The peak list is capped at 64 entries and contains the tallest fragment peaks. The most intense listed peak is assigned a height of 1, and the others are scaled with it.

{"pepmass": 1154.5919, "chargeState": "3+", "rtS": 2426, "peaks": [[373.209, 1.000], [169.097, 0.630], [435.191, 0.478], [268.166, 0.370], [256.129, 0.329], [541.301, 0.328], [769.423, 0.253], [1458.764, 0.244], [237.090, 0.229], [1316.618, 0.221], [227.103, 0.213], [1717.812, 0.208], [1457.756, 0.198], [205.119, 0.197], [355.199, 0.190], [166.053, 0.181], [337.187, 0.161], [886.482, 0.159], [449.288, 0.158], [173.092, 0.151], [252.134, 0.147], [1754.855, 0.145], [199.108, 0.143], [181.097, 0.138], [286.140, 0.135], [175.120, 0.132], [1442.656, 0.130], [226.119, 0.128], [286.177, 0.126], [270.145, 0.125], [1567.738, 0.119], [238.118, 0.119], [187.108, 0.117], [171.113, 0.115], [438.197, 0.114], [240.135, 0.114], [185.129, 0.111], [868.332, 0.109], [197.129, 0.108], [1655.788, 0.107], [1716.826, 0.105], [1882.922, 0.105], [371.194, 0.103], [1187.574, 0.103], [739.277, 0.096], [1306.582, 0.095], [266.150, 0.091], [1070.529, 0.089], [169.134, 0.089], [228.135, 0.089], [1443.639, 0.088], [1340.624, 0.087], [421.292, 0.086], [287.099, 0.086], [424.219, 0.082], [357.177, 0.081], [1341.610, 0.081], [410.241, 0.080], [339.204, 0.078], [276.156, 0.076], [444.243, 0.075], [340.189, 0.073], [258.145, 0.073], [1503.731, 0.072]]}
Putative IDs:
1. VLVHPPQDGEDEPELVQKEPVAAAATAEPAPASV (fairly confident)
Modified residues: none; Formula: C152H241N39O53; Error: +5.1 ppm; Cleavages seen: 13 of 33; Protein match: ATP-dependent Clp protease proteolytic subunit (CLPP, A0ABI8ASE6); Organism: Felis catus; Measured neutral mass: 3460.754 Da
Identified fragments:
187.108: y2-H2O
205.119: y2
238.118: int. PAS-H2O
240.135: int. APA
256.129: int. PAS
258.145: y3-H2O
266.150: int. PAP
268.166: int. PVA
276.156: y3
337.187: int. PAPA
339.204: int. PVAA
340.189: int. PEL
355.199: y4-H2O
373.209: y4
410.241: int. PVAAA
421.292: a4
424.219: int. PAPAS
438.197: int. PPQD
444.243: y5
449.288: b4
541.301: y6
886.482: b8
1070.529: b19 2+
1187.574: b11
1316.618: b12
1655.788: b15
1754.855: b16
1882.922: b17

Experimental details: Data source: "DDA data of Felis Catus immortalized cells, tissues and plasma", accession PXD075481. The specimen is from Felis catus. Resource study building a PeptideAtlas of the domestic cat proteome from immortalized feline cell lines, several tissues and serum using DDA proteomics. Tissues come from a single healthy cat, acquired as technical replicate runs; the aim is identification coverage, not comparison between groups. Sample details: material: brain tissue; health: healthy. Protease used: trypsin. Spectra from Q Exactive HF, fragmentation method HCD.